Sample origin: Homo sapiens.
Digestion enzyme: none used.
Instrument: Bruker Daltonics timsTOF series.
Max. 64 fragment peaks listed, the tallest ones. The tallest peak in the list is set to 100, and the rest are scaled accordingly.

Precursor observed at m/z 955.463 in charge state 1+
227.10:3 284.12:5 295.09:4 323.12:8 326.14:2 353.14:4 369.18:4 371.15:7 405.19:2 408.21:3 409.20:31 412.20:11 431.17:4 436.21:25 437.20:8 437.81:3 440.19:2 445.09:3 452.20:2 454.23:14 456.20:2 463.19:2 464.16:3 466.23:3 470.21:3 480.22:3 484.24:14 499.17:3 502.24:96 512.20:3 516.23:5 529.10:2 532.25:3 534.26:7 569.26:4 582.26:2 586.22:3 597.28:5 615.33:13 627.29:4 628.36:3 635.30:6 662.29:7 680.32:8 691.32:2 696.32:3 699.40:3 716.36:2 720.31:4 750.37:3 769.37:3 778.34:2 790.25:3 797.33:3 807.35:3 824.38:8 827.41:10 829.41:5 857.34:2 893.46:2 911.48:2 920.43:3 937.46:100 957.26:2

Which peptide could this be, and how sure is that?
QPDLPEGSL, 99%

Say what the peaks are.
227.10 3 internal PE
284.12 5 internal PEG
295.09 4 none
323.12 8 none
326.14 2 none
353.14 4 none
369.18 4 none
371.15 7 internal PEGS
405.19 2 y4
408.21 3 none
409.20 31 none
412.20 11 none
431.17 4 none
436.21 25 b4-H2O
437.20 8 b4-NH3
437.81 3 none
440.19 2 none
445.09 3 none
452.20 2 none
454.23 14 b4
456.20 2 none
463.19 2 none
464.16 3 none
466.23 3 none
470.21 3 none
480.22 3 none
484.24 14 y5-H2O
499.17 3 none
502.24 96 y5
512.20 3 none
516.23 5 none
529.10 2 none
532.25 3 none
534.26 7 b5-NH3
569.26 4 none
582.26 2 none
586.22 3 none
597.28 5 none
615.33 13 y6
627.29 4 none
628.36 3 none
635.30 6 none
662.29 7 b6-H2O
680.32 8 b6
691.32 2 none
696.32 3 none
699.40 3 none
716.36 2 none
720.31 4 b7-NH3
750.37 3 none
769.37 3 none
778.34 2 none
790.25 3 none
797.33 3 none
807.35 3 b8-NH3
824.38 8 b8
827.41 10 y8
829.41 5 none
857.34 2 none
893.46 2 none
911.48 2 none
920.43 3 none
937.46 100 prec-H2O
957.26 2 none